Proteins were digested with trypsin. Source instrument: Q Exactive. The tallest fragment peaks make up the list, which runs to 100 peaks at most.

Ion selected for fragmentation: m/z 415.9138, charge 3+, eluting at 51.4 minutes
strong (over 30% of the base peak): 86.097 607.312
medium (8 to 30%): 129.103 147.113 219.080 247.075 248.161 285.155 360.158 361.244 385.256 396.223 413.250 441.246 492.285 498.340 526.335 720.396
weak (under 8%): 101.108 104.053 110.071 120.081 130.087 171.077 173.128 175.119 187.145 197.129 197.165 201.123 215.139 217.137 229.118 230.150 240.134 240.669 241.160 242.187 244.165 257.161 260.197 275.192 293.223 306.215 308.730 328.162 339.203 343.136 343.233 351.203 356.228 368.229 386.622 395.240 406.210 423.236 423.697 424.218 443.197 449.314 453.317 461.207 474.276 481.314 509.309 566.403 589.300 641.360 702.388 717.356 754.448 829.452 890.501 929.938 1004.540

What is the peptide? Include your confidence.
IKNGLIDMLTK
Confidence in the match: confident, 99%
Alternative assignments: none

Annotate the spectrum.
86.10: Imm-L/I, 101.11: Imm-K, 104.05: Imm-M, 129.10: y1-H2O, 130.09: y1-NH3, 147.11: y1, 187.15: int. LT-CO, 197.13: int. LT-H2O, 201.12: int. ID-CO, 215.14: int. LT, 219.08: int. DM-CO, 229.12: int. ID, 230.15: y2-H2O, 242.19: b2, 247.08: int. DM, 248.16: y2, 285.16: int. NGL, 339.20: b3-NH3, 343.23: y3-H2O, 356.23: b3, 360.16: int. IDM, 361.24: y3, 385.26: a4, 395.24: b4-H2O, 396.22: b4-NH3, 413.25: b4, 461.21: int. DMLT, 474.28: y4-H2O, 492.29: y4, 498.34: a5, 509.31: b5-NH3, 526.34: b5, 589.30: y5-H2O, 607.31: y5, 702.39: y6-H2O, 720.40: y6, 754.45: b7, 890.50: y8, 1004.54: y9

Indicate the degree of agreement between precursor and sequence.
Calculated m/z 415.9127 implies an error of +2.7 ppm.

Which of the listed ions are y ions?
y1, y2, y3, y4, y5, y6, y8 and y9.